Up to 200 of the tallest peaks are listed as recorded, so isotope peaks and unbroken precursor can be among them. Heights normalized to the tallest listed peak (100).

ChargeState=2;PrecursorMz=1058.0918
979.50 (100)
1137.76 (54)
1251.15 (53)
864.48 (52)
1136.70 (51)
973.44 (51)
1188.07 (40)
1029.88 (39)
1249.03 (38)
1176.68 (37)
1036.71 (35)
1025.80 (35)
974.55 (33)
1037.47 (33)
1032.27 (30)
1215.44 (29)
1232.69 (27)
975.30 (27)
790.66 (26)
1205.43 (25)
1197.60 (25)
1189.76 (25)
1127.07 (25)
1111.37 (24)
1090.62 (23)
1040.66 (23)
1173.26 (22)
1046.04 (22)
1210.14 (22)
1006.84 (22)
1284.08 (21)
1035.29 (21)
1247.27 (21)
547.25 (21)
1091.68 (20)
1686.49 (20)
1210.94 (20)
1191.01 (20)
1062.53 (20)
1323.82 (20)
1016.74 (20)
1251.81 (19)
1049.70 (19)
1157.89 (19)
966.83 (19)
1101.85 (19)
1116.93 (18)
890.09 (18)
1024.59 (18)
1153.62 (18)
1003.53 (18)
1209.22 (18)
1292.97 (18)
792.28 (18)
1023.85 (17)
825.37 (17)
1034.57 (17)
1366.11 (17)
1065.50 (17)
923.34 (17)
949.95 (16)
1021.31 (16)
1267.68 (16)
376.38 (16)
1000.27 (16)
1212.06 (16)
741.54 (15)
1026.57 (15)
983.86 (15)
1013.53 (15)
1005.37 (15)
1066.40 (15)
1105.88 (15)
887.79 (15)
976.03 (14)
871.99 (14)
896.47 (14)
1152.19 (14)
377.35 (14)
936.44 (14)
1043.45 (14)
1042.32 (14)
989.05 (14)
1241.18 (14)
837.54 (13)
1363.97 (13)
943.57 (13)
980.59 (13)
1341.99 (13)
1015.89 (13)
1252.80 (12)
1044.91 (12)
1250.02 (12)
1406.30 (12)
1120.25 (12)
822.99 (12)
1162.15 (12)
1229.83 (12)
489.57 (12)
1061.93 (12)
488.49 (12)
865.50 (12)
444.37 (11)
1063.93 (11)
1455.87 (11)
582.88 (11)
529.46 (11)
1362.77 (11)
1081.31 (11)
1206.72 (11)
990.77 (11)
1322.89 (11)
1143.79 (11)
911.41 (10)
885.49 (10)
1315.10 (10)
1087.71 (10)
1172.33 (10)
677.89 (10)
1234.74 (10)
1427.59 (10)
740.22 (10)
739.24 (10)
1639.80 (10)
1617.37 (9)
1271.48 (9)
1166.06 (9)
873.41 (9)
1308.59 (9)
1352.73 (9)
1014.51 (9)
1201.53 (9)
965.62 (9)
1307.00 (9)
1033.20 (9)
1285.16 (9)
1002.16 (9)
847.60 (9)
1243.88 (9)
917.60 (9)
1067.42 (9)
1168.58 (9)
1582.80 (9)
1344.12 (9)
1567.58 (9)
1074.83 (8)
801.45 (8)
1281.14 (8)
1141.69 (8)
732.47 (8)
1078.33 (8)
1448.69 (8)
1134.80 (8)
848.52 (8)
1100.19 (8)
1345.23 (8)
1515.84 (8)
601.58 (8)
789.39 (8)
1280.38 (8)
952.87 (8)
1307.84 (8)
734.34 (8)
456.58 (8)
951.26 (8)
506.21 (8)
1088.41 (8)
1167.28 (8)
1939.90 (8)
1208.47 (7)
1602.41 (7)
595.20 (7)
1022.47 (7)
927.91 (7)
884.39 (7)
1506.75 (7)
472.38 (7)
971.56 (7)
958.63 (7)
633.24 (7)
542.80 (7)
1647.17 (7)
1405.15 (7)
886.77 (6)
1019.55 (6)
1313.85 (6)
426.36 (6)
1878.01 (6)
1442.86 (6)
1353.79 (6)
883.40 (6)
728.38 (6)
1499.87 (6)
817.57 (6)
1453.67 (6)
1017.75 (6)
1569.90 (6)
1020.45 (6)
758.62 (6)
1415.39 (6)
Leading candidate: [TMT6plex]-FVAWMN[Deamidated]GLSVYQIK[TMT6plex]
Estimated confidence: unlikely
Fragment assignments:
y1: 376.38
y2-NH3: 472.38
b3-H2O: 529.46
b3: 547.25
b5: 864.48
b5 isotope: 865.50
b6: 979.50
b6 isotope: 980.59
b7-NH3: 1019.55
b7: 1036.71
y8: 1136.70
y9: 1251.81
y9 isotope: 1252.80
y12: 1639.80

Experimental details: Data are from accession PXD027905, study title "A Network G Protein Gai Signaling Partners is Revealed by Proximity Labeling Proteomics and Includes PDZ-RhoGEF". Sample: Homo sapiens. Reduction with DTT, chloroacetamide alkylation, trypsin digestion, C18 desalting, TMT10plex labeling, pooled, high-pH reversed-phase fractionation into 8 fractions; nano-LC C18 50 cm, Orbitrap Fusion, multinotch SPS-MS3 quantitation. Protease for the digest: trypsin. Instrument: Orbitrap Fusion; fragmentation: CID. The fragment scans are low resolution (about ±0.5 m/z).